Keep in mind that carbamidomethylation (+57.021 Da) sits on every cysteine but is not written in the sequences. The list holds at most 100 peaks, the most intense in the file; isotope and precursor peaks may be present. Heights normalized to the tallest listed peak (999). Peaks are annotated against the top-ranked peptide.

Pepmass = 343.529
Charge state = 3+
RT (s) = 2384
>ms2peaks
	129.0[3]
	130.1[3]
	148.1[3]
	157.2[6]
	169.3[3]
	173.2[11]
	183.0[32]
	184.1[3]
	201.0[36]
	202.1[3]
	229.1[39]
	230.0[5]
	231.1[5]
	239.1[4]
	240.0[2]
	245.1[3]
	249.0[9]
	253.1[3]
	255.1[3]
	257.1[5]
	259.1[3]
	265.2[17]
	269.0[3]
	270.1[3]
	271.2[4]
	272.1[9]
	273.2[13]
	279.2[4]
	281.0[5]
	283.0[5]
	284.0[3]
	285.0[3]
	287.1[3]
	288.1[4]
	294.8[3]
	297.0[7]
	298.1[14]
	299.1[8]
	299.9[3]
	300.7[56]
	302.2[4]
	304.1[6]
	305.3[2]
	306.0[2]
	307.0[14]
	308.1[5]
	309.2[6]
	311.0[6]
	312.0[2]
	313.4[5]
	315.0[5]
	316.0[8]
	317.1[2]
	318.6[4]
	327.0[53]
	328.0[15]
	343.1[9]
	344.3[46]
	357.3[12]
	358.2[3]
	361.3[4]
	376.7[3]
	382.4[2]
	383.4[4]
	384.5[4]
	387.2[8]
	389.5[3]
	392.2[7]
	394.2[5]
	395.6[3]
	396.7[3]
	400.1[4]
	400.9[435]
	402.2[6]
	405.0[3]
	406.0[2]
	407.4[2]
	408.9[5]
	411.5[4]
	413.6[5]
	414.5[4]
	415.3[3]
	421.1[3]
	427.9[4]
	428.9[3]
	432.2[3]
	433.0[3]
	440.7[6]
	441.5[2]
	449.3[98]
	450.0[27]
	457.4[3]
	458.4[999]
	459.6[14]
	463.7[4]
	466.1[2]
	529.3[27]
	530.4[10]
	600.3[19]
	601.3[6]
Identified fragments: 529.3 = y(4); 300.7 = y(5)^2; 400.9 = y(7)^2; 458.4 = y(8)^2; 229.1 = b(2); 449.3 = y(8)-18^2; 530.4 = y(4) isotope
Peptide: IDSIAPKRE (secure, 99%)
Formula: C44H77N13O15; Calculated monoisotopic mass: 1027.5662 Da; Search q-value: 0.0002; From protein: Cell division cycle protein 48 (cdc48, Q9P3A7); Residues: 326-334; Residues the ladder does not order: S3-I4, P6-E9

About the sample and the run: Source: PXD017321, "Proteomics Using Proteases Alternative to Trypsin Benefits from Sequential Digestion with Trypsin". The sample was prepared from Schizosaccharomyces pombe OY26. Recorded for this sample: strain: oy26; material: whole cell lysate; extract: in-gel digest with GluC. The enzyme used for digestion was Glu-C. MS/MS on LTQ Orbitrap Elite, fragmentation by CID. Fragment tolerance: 0.5 m/z.